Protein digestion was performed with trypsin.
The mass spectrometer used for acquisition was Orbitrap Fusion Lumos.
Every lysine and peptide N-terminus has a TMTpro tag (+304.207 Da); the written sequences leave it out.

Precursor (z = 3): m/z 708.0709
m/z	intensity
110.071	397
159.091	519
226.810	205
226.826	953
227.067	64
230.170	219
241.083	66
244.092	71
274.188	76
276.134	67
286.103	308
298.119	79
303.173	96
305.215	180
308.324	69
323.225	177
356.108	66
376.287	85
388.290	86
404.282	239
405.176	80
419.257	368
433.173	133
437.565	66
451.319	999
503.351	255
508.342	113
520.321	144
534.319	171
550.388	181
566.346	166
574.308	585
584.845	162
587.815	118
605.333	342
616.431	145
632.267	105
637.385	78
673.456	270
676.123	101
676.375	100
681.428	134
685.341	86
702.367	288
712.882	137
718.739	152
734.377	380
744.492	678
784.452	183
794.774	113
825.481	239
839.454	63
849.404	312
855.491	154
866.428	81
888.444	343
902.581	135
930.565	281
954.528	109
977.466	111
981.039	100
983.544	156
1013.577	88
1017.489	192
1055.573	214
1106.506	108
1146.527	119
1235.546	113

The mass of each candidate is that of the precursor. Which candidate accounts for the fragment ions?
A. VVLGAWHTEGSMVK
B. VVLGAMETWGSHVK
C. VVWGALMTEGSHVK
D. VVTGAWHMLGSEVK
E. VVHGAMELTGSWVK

Option A. Matched b and y ions: 14 for A, 7 for B, 5 for C, 4 for D and 4 for E.

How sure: 99%
Matched peaks: {"110.07": "Imm-H", "159.09": "Imm-W", "305.22": "tag ion", "376.29": "a1", "404.28": "b1", "451.32": "y1", "503.35": "b2", "534.32": "b7 2+", "550.39": "y2", "584.85": "b8 2+", "587.82": "y8-H2O 2+", "616.43": "b3", "673.46": "b4", "681.43": "y3", "744.49": "b5", "825.48": "y5", "902.58": "a6", "930.57": "b6", "954.53": "y6", "1055.57": "y7"}
Looks chimeric with: NWEDQEEWQGGWVR/3 at m/z 708.33, with y2 274.19, y5 574.31, b2 605.33, y6 702.37, b3 734.38, b4 849.40, y7 888.44, b5 977.47, y8 1017.49, b6 1106.51, y9 1146.53, b7 1235.55